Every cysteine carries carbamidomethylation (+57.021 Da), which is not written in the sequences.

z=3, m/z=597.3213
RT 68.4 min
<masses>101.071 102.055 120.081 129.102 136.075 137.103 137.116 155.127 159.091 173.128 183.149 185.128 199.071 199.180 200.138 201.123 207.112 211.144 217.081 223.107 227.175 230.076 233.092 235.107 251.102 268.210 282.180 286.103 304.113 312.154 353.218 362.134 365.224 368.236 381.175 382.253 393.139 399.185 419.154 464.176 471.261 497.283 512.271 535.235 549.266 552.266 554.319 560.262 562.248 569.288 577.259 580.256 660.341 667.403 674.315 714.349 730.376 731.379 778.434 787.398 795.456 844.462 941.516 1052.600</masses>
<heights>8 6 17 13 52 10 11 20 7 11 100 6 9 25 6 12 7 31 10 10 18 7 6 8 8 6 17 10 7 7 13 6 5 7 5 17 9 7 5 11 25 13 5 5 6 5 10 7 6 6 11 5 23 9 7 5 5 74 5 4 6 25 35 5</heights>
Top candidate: YSESLLGVPIAYDNIK(+8)
How sure: confident, 99%
Mods: a heavy SILAC label on K16
Molecular formula: C76[13C]6H128N16[15N]2O26
Calculated mass: 1788.9389 Da
Intensity explained: 49%
Cleavages seen: 10 of 15
Protein's organism: Homo sapiens
Precursor neutral mass: 1788.942 Da
Annotation: 731.379 = y6; 136.075 = imm(Y); 941.516 = y8; 844.462 = y7; 471.261 = y8++; 660.341 = y5; 155.127 = y1; 282.180 = int(PIA); 382.253 = y3; 497.283 = y4; 464.176 = int(AYDN); 137.116 = y1-H2O; 223.107 = a2; 286.103 = int(SES-H2O); 393.139 = int(YDN); 251.102 = b2; 304.113 = int(SES); 674.315 = int(PIAYDN); 102.055 = imm(E); 233.092 = b2-H2O; 268.210 = y2; 362.134 = b3-H2O; 562.248 = b5-H2O; 714.349 = y6-NH3; 365.224 = y3-NH3; 552.266 = a5; 580.256 = b5

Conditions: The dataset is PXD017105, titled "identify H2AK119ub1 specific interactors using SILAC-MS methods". This one is from Homo sapiens. The sample: strain: HEK293T; material: nuclear extract pull-down; extract: mononucleosome pull-down, in-gel digest; bait: H2AK119ub1 mononucleosome and unmodified H2A mononucleosome mixed. Digestion was done with trypsin. Acquisition details: instrument Q Exactive, fragmentation HCD.